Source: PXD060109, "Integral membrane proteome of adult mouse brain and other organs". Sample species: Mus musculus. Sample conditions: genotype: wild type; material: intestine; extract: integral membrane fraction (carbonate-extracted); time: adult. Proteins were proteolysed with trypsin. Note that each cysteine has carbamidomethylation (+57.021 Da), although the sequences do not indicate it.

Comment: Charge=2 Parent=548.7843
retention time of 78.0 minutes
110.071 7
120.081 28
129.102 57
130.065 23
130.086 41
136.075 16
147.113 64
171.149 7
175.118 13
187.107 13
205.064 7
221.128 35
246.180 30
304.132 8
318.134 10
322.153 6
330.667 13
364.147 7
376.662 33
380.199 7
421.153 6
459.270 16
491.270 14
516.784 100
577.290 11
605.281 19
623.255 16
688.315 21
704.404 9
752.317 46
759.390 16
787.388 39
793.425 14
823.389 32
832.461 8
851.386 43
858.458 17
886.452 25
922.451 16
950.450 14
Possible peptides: {"DRFWM[Oxidation]VVK": "99%"}
Theoretical neutral mass: 1095.5535 Da
Bond coverage: 5 of 7
Protein: Mitochondrial amidoxime reducing component 2 (Mtarc2, Q922Q1)
Protein positions: 90-97
Measured neutral mass: 1095.554 Da
Order not fixed by the main ion series: R2-W4
Fragment assignments: parent-CH4SO++ at 516.784; y1+ at 147.113; y1-H2O+ at 129.102; b5+ at 752.317; b6+ at 851.386; y1-NH3+ at 130.086; b6-CH4SO+ at 787.388; b5++ at 376.662; a6+ at 823.389; y2+ at 246.180; imm. F at 120.081; b7-CH4SO+ at 886.452; b5-CH4SO+ at 688.315; b4+ at 605.281; y7-CH4SO++ at 459.270; y7++ at 491.270; b7+ at 950.450; a4+ at 577.290